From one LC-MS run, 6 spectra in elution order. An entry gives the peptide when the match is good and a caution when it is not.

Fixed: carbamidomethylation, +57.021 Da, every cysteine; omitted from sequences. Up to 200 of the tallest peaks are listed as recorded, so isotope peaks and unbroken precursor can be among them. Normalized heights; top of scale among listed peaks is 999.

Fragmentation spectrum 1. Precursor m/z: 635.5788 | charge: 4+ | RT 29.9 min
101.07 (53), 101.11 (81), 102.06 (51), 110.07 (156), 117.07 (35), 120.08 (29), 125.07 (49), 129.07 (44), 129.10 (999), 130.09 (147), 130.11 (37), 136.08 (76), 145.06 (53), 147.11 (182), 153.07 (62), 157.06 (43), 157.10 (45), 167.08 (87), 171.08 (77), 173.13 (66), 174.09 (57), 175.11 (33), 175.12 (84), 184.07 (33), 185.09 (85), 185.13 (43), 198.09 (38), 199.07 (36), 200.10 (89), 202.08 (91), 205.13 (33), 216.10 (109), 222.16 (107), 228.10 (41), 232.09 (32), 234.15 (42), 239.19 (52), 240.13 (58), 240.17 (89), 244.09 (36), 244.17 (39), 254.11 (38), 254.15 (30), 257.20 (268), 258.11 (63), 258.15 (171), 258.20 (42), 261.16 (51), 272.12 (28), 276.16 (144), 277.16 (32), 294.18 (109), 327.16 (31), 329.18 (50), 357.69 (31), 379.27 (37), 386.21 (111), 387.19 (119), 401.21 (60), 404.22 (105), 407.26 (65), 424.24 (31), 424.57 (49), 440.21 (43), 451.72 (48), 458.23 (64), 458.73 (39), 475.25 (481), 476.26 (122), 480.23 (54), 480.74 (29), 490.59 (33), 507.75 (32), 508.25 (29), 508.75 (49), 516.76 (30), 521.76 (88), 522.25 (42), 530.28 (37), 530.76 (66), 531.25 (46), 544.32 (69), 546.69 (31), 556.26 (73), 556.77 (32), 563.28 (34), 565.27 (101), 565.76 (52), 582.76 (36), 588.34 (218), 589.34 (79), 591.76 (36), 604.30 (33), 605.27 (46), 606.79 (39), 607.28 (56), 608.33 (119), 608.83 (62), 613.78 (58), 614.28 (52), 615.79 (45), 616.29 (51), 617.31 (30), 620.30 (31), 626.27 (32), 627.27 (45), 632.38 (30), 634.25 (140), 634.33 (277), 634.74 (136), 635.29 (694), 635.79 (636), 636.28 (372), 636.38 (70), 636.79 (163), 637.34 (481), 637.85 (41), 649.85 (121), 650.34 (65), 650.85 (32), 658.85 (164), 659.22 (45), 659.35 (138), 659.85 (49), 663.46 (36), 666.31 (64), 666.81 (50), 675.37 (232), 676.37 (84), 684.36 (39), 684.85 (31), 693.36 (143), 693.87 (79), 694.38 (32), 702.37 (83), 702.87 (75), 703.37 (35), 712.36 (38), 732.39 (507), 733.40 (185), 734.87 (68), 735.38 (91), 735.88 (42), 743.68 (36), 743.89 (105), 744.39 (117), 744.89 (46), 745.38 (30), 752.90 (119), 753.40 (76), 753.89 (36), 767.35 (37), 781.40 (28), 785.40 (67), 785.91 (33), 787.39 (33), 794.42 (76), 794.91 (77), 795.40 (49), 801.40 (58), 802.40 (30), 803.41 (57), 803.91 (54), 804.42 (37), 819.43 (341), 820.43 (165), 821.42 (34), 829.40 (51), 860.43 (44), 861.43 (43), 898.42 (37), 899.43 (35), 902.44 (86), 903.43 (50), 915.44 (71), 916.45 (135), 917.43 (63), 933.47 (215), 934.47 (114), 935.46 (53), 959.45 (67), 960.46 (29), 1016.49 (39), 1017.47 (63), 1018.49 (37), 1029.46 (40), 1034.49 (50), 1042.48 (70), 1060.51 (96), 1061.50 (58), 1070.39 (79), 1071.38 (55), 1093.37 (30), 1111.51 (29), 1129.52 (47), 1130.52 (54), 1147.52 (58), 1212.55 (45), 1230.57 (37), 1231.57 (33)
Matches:
  KKPPVIHNEDGTSTTNSGSLAQEK via the M+1 peak (prob. 99%)
Calculated monoisotopic mass: 2537.2722 Da | Share of listed intensity explained: 48% | Cleavages seen: 15 of 23 | Residues whose order the peaks leave open: P3-I6, H7-G11
Ions assigned: b2++ = 129.10, y7 = 732.39, y4 = 475.25, y8 = 819.43, b2 = 257.20, y6 = 675.37, y5 = 588.34, y9 = 933.47, y7 iso1 = 733.40, y1 = 147.11, y2-H2O = 258.15, y8 iso1 = 820.43, b12++ = 658.85, Imm-H = 110.07, y1-NH3 = 130.09, y2 = 276.16, b13-H2O++ = 693.36, y9-NH3 = 916.45, y4 iso1 = 476.26, b12-H2O++ = 649.85, b14++ = 752.90, y3-NH3 = 387.19, b11++ = 608.33, b14-NH3++ = 744.39, y9 iso1 = 934.47, y3-H2O = 386.21, internal-TN = 216.10, internal-PPV = 294.18, b14-H2O++ = 743.89, y3 = 404.22, internal-NS = 202.08, internal-AQ = 200.10, b2-NH3 = 240.17, y6 iso1 = 676.37, b13++ = 702.37, a1 = 101.11, b13-H2O++ iso1 = 693.87, y5 iso1 = 589.34, b15-H2O++ iso1 = 794.91, b15-H2O++ = 794.42, b14++ iso1 = 753.40, b13++ iso1 = 702.87, internal-PPVI = 407.26, b12-NH3++ = 650.34, y4-NH3 = 458.23, internal-QE = 258.11, y8-H2O++ = 401.21, internal-NS-CO = 174.09, Imm-Q = 101.07, internal-SG = 145.06, b2-H2O = 239.19, Imm-E = 102.06, y6-H2O++ = 329.18, b14-NH3++ iso1 = 744.89, internal-LA = 185.13, y10-H2O = 1016.49, internal-TN-H2O = 198.09, b21+++ = 712.36, b6 = 663.46, internal-NE = 244.09, internal-SG-CO = 117.07, b13++ iso2 = 703.37, internal-NS-H2O = 184.07, internal-SGS = 232.09, b13-H2O++ iso2 = 694.38, y7-H2O++ = 357.69

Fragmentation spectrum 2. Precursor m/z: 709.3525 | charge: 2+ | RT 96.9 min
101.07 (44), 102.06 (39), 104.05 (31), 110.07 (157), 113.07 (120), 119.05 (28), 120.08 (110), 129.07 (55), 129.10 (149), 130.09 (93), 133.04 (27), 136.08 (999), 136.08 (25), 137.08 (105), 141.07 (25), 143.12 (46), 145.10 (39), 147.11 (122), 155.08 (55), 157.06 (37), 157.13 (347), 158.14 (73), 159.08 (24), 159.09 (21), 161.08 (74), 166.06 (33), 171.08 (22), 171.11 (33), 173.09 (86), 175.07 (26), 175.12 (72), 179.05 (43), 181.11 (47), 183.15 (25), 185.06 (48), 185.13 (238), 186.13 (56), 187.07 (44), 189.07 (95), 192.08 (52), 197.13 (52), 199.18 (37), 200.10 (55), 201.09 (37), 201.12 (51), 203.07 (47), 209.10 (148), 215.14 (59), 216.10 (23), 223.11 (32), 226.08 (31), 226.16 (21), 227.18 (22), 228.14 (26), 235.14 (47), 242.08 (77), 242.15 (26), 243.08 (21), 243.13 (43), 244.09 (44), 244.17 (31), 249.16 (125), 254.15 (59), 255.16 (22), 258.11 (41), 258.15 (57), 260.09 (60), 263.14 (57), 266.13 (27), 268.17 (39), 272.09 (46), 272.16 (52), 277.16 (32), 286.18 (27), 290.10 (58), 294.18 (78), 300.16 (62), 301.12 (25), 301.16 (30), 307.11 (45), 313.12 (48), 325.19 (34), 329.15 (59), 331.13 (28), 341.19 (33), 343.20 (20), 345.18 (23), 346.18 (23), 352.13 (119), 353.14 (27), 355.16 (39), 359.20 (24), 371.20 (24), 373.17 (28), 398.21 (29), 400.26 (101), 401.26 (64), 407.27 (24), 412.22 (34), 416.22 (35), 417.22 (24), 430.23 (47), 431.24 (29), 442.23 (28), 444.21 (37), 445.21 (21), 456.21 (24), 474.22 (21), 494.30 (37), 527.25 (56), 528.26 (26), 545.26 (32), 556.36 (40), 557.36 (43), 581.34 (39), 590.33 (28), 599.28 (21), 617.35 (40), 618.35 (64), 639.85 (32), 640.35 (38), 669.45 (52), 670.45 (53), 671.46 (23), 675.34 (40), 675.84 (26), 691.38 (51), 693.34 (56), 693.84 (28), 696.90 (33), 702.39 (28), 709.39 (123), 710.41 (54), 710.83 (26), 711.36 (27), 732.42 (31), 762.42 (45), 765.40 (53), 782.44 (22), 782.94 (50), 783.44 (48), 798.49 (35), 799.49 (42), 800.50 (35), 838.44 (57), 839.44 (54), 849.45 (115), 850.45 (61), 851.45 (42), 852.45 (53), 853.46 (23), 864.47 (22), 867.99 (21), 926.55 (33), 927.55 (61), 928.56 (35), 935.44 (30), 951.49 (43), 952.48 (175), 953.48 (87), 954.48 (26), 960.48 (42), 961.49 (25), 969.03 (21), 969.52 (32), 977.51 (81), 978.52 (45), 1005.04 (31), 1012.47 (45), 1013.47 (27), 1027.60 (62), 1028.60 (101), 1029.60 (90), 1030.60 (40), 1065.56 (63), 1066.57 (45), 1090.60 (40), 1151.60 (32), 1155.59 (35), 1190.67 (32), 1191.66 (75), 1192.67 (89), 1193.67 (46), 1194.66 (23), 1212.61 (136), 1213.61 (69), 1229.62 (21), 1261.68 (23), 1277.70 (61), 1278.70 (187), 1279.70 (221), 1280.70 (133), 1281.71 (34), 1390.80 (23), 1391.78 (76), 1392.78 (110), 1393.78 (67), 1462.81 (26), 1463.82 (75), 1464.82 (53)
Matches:
  GMYINEGASSLFK via the M+1 peak (prob. 95%)
Calculated monoisotopic mass: 1415.6755 Da | Share of listed intensity explained: 24% | Cleavages seen: 9 of 12 | Residues whose order the peaks leave open: G1-M2, E6-A8
Ions assigned: Imm-Y = 136.08, y9 = 952.48, y1-H2O = 129.10, y1 = 147.11, b3 = 352.13, Imm-F = 120.08, Imm-Y iso1 = 137.08, b2 = 189.07, y1-NH3 = 130.09, y9 iso1 = 953.48, y2 = 294.18, a2 = 161.08, y10 = 1065.56, y8 = 838.44, y8 iso1 = 839.44, y7-H2O = 691.38, y10 iso1 = 1066.57, internal-EGA = 258.11, y5 = 581.34, Imm-E = 102.06, y4 = 494.30, y2-NH3 = 277.16, Imm-M = 104.05, y9-NH3 = 935.44, b3 iso1 = 353.14, y9 iso2 = 954.48, y3 = 407.27, internal-GAS = 216.10

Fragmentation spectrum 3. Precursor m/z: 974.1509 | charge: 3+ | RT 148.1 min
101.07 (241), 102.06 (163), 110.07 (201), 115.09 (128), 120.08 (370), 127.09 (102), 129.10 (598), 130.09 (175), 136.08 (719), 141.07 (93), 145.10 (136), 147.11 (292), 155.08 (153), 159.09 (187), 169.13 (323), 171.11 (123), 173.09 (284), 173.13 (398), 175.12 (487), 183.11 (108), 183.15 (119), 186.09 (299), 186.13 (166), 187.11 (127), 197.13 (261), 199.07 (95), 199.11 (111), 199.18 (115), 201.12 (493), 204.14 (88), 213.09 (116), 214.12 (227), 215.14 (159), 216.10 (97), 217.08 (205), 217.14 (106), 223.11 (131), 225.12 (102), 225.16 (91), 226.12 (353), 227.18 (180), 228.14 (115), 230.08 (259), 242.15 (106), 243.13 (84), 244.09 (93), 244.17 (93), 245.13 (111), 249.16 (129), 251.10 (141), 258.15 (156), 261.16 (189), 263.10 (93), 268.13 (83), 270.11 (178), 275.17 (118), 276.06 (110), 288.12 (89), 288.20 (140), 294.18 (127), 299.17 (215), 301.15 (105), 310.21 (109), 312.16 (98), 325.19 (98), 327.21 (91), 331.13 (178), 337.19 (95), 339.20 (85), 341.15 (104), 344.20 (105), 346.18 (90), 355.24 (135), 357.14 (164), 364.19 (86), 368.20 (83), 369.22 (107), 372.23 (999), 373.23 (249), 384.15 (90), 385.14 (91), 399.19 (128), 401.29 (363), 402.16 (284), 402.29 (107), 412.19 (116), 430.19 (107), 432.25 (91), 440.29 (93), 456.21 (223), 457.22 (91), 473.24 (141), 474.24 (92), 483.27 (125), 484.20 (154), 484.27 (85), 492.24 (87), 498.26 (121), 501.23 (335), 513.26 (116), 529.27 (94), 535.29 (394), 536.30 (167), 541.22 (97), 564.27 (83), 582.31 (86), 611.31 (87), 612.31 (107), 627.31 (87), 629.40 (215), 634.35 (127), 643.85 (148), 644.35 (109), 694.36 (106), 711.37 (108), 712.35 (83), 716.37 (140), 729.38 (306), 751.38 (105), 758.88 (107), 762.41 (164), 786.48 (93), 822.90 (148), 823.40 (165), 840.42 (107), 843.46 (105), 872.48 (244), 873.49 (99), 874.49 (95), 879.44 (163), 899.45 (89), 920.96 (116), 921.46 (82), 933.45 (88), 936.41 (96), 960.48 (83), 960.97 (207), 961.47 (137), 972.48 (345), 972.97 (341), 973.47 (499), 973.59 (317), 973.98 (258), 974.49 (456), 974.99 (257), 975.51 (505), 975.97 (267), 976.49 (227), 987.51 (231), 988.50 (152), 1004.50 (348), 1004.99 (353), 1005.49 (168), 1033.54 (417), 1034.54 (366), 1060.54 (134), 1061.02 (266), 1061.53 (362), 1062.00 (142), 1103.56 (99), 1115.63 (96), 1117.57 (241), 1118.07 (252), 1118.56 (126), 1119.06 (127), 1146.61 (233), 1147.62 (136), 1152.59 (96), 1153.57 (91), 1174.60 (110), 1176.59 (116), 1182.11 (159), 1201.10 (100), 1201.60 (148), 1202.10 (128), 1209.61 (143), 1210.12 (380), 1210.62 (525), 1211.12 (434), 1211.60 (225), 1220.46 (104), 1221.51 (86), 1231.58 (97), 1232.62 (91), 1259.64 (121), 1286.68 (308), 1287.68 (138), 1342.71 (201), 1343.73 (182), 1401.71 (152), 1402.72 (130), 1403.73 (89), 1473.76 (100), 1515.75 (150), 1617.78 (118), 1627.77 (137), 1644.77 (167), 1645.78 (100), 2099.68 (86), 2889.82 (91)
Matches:
  ATDNVGQLLSYIENN[+0.9840]GNKDQDIDLLR via the M+1 peak (prob. 90%)
Calculated monoisotopic mass: 2918.4258 Da | Share of listed intensity explained: 34% | Cleavages seen: 20 of 25 | Residues whose order the peaks leave open: A1-T2, G6-Q7, G16-N17, Q20-D21, I22-D23
Ions assigned: Imm-Y = 136.08, y21++ iso1 = 1210.62, y1 = 175.12, y21++ iso2 = 1211.12, y21++ = 1210.12, y3 = 401.29, y18++ iso1 = 1061.53, y17++ iso1 = 1004.99, y17++ = 1004.50, b5 = 501.23, y11 = 1286.68, b2 = 173.09, b4 = 402.16, y18++ = 1061.02, y19++ iso1 = 1118.07, y7 = 872.48, Imm-Q = 101.07, y19++ = 1117.57, y8 = 987.51, y5 = 629.40, internal-GQL = 299.17, y16++ = 960.97, internal-TDN = 331.13, b3-H2O = 270.11, y17++ iso2 = 1005.49, y14 = 1644.77, y14++ iso1 = 823.40, y15++ = 879.44, Imm-E = 102.06, b5-NH3 = 484.20, b2-H2O = 155.08, y12 = 1401.71, y13 = 1515.75, y11++ = 643.85, y21-H2O++ iso1 = 1201.60, y14++ = 822.90, a5 = 473.24, y2 = 288.20, y11 iso1 = 1287.68, y16++ iso1 = 961.47, y14-NH3 = 1627.77, a2 = 145.10, internal-QLL = 355.24, y12 iso1 = 1402.72, y21-H2O++ iso2 = 1202.10, y22++ = 1259.64, y11++ iso1 = 644.35, y3 iso1 = 402.29, y21-H2O++ = 1201.10, y14 iso1 = 1645.78, b6-NH3 = 541.22, y9 = 1115.63, a5 iso1 = 474.24, b4-NH3 = 385.14, b4-H2O = 384.15, internal-LSY-H2O = 346.18, y12 iso2 = 1403.73, b3 = 288.12, internal-LSY = 364.19

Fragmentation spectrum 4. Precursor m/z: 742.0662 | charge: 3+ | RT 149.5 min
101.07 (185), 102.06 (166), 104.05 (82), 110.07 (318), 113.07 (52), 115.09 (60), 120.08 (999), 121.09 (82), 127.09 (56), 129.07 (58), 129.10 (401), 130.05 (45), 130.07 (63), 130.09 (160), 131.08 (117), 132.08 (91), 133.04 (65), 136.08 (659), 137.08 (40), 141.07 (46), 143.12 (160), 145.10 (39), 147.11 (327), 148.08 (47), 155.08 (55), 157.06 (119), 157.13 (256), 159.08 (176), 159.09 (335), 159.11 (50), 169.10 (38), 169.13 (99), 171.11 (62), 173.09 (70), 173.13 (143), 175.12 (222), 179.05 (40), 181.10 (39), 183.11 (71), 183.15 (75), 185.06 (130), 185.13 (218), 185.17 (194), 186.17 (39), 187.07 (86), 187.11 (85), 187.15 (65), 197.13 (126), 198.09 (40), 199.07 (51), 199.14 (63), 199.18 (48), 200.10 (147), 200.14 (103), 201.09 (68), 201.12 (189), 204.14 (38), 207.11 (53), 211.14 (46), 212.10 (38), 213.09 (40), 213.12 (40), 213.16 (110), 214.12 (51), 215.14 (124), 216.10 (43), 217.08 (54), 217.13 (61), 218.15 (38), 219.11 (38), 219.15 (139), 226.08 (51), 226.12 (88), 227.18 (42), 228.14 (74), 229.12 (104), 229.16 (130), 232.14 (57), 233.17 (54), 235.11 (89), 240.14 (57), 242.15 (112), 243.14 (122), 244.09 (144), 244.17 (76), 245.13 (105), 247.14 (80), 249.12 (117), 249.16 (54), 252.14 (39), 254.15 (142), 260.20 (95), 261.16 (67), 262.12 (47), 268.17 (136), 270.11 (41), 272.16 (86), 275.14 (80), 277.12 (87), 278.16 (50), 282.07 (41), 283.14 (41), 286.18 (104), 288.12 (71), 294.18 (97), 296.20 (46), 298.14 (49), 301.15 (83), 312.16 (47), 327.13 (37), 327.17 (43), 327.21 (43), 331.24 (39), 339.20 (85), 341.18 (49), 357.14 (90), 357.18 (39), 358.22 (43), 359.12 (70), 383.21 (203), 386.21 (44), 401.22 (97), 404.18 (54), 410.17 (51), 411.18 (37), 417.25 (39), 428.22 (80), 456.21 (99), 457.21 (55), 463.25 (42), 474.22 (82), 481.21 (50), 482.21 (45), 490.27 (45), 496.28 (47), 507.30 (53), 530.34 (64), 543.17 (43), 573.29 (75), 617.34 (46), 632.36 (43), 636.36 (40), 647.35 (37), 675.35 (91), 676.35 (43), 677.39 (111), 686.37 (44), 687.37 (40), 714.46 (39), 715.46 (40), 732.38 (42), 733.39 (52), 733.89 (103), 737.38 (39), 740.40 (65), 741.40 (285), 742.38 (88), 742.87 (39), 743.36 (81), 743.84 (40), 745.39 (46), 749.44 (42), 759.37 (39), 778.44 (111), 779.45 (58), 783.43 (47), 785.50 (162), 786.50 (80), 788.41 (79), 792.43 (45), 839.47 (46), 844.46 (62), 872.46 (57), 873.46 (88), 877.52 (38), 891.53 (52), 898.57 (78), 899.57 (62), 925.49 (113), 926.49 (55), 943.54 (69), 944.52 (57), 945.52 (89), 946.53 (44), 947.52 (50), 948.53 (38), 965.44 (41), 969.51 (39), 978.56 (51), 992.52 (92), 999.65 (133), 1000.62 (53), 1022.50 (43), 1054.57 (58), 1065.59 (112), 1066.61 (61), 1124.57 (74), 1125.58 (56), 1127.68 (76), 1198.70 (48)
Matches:
  SAESVVISDTGLSSLTGINVFK (prob. 99%)
Calculated monoisotopic mass: 2223.1634 Da | Share of listed intensity explained: 26% | Cleavages seen: 14 of 21 | Residues whose order the peaks leave open: S1-A2, S4-V5, S8-L12, G17-I18
Ions assigned: Imm-F = 120.08, y1-H2O = 129.10, y1 = 147.11, b2 = 159.08, Imm-E = 102.06, y1-NH3 = 130.09, y4++ = 254.15, internal-SVV-H2O = 268.17, y3++ = 197.13, a2 = 131.08, y10 = 1065.59, y6 = 677.39, y7 = 778.44, internal-SVV = 286.18, b5-H2O = 456.21, y2 = 294.18, b4-H2O = 357.14, internal-TGL = 272.16, y6++ = 339.20, Imm-F iso1 = 121.09, b5 = 474.22, b6 = 573.29, b3 = 288.12, y10 iso1 = 1066.61, y7 iso1 = 779.45, b5-H2O iso1 = 457.21, y4 = 507.30, y8 = 891.53, y9 = 978.56, b2-H2O = 141.07, y4-NH3 = 490.27, internal-TGIN = 386.21, b7 = 686.37, internal-INV = 327.21, b3-H2O = 270.11

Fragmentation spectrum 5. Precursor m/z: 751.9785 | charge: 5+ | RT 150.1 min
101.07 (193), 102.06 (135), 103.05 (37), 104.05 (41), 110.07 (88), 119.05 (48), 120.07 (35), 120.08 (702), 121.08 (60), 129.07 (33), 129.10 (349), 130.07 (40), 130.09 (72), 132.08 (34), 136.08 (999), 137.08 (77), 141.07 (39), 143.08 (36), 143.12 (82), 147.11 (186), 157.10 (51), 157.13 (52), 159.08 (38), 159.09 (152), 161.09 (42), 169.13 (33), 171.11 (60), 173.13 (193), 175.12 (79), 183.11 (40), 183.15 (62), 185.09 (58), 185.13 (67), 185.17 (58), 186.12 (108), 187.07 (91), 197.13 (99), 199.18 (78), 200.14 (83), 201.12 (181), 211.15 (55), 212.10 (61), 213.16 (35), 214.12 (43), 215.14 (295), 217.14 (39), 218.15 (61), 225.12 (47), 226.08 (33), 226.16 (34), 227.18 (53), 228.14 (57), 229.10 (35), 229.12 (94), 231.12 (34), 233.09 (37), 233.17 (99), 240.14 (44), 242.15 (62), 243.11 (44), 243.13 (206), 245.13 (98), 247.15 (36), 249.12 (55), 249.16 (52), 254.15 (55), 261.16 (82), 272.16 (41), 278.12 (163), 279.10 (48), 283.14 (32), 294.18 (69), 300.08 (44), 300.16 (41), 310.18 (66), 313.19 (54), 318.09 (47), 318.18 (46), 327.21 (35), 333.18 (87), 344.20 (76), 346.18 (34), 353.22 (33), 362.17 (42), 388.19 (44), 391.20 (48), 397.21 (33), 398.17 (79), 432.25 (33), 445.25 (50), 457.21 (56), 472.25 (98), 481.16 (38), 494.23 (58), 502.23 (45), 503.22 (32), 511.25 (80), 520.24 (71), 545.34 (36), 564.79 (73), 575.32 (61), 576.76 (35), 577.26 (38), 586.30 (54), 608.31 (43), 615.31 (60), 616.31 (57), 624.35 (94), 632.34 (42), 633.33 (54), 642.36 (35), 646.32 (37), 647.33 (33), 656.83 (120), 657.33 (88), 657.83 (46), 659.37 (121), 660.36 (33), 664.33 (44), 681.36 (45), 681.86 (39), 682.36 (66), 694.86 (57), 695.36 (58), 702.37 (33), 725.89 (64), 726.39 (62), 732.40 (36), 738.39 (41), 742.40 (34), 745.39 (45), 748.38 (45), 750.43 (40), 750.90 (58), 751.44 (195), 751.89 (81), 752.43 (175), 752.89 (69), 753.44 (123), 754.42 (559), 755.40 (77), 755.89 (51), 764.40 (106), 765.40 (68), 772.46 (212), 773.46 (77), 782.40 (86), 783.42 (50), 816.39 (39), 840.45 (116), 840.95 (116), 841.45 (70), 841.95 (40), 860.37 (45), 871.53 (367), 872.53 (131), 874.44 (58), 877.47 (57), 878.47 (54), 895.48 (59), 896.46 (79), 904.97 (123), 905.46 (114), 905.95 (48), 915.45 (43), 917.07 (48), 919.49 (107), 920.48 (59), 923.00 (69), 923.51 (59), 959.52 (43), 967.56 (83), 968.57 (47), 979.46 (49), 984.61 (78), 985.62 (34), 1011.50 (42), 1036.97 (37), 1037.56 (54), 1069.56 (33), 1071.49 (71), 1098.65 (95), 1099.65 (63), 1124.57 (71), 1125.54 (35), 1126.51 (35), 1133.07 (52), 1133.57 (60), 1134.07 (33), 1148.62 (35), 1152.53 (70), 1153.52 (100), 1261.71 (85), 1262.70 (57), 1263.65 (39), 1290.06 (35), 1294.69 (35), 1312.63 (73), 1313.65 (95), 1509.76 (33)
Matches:
  NPDALLGTIYDSDIENNVEGLFVDTKPVHNPNNK via the M+3 peak (prob. 85%)
Calculated monoisotopic mass: 3751.8329 Da | Share of listed intensity explained: 37% | Cleavages seen: 18 of 33 | Residues whose order the peaks leave open: N1-P2, D3-A4, Y10-I14, E15-V18, G20-L21, F22-V23, T25-K26, P27-H29, P31-N32
Ions assigned: Imm-Y = 136.08, Imm-F = 120.08, a8 = 754.42, y1-H2O = 129.10, y1 = 147.11, Imm-E = 102.06, y16++ = 904.97, y15++ = 840.45, y15++ iso1 = 840.95, y8 = 919.49, b8-H2O = 764.40, y4 = 472.25, b6 = 624.35, Imm-H = 110.07, b8 = 782.40, y2 = 261.16, b5 = 511.25, y16-NH3++ = 896.46, b4 = 398.17, y13++ = 755.40, Imm-Y iso1 = 137.08, y1-NH3 = 130.09, y20-NH3++ = 1124.57, y15++ iso2 = 841.45, b8-H2O iso1 = 765.40, b7 iso1 = 682.36, b2 = 212.10, Imm-F iso1 = 121.08, y20++ iso1 = 1133.57, b9 = 895.48, b5-NH3 = 494.23, b9-H2O = 877.47, internal-LGT-H2O = 254.15, y5 = 586.30, y20++ = 1133.07, y13++ iso1 = 755.89, internal-DSD = 318.09, internal-GLF = 318.18, b7 = 681.36, internal-DSD-H2O = 300.08, b7-NH3 = 664.33, internal-FVD = 362.17, y11++ = 632.34, internal-DAL = 300.16, internal-LGT = 272.16, y15++ iso3 = 841.95, y11 = 1263.65, internal-YDSD = 481.16, y10 = 1148.62, internal-TKP = 327.21, internal-PDAL = 397.21, y20++ iso2 = 1134.07, y13 = 1509.76

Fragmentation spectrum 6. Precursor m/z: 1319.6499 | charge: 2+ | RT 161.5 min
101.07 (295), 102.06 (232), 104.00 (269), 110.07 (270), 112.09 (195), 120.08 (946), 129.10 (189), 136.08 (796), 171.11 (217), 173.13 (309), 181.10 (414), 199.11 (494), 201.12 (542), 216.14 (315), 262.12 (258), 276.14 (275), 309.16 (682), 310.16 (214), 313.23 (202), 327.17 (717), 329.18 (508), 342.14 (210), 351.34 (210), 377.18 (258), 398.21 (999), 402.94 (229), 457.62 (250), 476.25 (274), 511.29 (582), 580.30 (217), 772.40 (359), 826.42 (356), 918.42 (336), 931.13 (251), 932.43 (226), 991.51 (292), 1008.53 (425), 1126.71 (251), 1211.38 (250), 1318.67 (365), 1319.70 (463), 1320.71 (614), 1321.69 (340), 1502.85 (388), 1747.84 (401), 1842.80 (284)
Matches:
  SIQFELGDPNEETWDNVLQQFK via the M+1 peak (prob. 60%)
Ions assigned: Imm-F = 120.08, b2 = 201.12, b3 = 329.18, y14 = 1747.84, a2 = 173.13, Imm-Q = 101.07, b4 = 476.25, Imm-E = 102.06, y1-H2O = 129.10

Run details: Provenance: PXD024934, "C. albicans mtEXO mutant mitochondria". The sample analysed here came from Candida albicans. The sample: material: isolated mitochondria; extract: FASP trypsin digest. Enzymatic digestion was performed using trypsin. Which instrument and fragmentation? LTQ Orbitrap Elite and HCD.